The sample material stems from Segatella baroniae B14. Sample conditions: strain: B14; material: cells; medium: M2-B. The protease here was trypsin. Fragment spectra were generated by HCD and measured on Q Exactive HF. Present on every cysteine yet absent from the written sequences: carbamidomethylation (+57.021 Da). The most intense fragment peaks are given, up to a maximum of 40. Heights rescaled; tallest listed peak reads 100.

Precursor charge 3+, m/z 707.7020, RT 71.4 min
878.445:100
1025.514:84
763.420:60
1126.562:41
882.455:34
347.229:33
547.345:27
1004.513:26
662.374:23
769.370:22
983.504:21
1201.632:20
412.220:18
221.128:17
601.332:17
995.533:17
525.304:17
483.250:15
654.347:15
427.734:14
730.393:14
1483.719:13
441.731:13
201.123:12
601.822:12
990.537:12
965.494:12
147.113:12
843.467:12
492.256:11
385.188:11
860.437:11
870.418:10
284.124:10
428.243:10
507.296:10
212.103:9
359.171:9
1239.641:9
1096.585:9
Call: IPADKIEDLTFDTDSISIK
How sure: 0.99
Formula: C94H153N21O34; Calculated monoisotopic mass: 2120.0889 Da; Measured neutral mass: 2120.084 Da
Annotation: y1 at 147.113 | int(SI) at 201.123 | int(PAD) at 284.124 | y3 at 347.229 | int(PADK) at 412.220 | b8^2+ at 441.731 | b5-H2O at 507.296 | b5 at 525.304 | y5 at 547.345 | int(PADKIE) at 654.347 | y6 at 662.374 | y7 at 763.420 | y8-H2O at 860.437 | y8 at 878.445 | b8 at 882.455 | b9 at 995.533 | y18^2+ at 1004.513 | y9 at 1025.514 | b10 at 1096.585 | y10 at 1126.562 | y11 at 1239.641 | y13 at 1483.719